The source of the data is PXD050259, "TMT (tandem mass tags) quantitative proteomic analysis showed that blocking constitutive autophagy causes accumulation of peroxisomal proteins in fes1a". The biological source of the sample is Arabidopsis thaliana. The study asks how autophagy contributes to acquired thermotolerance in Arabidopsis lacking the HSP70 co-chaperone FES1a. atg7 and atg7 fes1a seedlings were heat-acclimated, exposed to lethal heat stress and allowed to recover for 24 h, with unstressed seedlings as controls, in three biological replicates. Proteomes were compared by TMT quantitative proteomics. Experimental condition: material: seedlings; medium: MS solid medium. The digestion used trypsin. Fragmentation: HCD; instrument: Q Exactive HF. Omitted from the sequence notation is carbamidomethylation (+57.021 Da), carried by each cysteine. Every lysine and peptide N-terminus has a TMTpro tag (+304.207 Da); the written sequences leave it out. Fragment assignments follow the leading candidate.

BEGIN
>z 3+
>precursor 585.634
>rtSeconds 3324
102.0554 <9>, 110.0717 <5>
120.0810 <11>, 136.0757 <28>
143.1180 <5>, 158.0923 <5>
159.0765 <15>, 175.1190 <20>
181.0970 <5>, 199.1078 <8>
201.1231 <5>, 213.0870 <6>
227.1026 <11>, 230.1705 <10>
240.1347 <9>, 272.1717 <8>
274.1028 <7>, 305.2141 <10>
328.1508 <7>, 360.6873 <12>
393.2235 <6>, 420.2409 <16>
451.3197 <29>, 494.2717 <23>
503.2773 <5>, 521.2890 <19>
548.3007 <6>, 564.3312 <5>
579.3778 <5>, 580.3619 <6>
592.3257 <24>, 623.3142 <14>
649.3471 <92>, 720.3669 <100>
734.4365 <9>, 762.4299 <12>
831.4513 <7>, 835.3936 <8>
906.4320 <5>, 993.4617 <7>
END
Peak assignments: 102.0554 is imm. E, 120.0810 is imm. F, 158.0923 is y1-NH3, 159.0765 is internal-SA, 175.1190 is y1, 199.1078 is internal-PE-CO, 201.1231 is internal-LS, 213.0870 is internal-DP, 227.1026 is internal-PE, 274.1028 is internal-SAD, 305.2141 is whole tag, 328.1508 is internal-PET, 360.6873 is y6^2, 393.2235 is y3, 420.2409 is b1, 494.2717 is y4, 503.2773 is b2-H2O, 521.2890 is b2, 564.3312 is a3, 592.3257 is b3, 623.3142 is y5, 649.3471 is b4, 720.3669 is y6, 734.4365 is a5, 762.4299 is b5, 831.4513 is b6-H2O, 835.3936 is y7, 906.4320 is y8, 993.4617 is y9
Possible peptides:
1. DTAGLSADPETFAR | 99%
Elemental formula: C69[13C]7H120N18[15N]2O27
Order not shown by the fragments: F12-A13